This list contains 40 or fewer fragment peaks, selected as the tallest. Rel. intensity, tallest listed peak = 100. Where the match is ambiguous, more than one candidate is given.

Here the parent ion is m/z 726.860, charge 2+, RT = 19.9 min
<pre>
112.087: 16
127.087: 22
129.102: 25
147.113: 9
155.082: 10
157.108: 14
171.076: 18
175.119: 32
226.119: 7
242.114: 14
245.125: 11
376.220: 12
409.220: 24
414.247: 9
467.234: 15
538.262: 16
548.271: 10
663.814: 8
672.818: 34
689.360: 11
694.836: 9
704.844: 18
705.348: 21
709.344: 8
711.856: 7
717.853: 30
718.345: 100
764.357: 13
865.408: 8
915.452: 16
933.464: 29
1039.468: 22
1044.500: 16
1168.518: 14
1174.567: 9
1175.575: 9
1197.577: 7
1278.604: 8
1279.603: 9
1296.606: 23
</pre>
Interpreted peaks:
Imm-R-NH3	112.087
y1-H2O	157.108
y1	175.119
y2-NH3	245.125
y3	409.220
b3	414.247
y4	538.262
b6	689.360
precursor-H2O^2	717.853
precursor-NH3^2	718.345
y6	764.357
y7	865.408
b8	915.452
y9	1039.468
b9	1044.500
y10	1168.518
b11	1278.604
b11 isotope	1279.603
y11	1296.606
Best candidate: RKESSTPEEFSR - 99%
Formula: C60H97N19O23
Bonds covered: 8 of 11
Source protein: Citron Rho-interacting kinase (CIT, O14578)
Protein's organism: Homo sapiens
Order not shown by the fragments: P7-E8, F10-S11

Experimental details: Derived from Homo sapiens. Recorded for this sample: clinical group: histologically normal; time: adult; material: frontal cortex; extract: basic reversed-phase peptide fractionation; method: basic reversed-phase fractionation, LTQ Orbitrap Elite; fraction: 04. enzyme=trypsin. How were the ions fragmented? By HCD.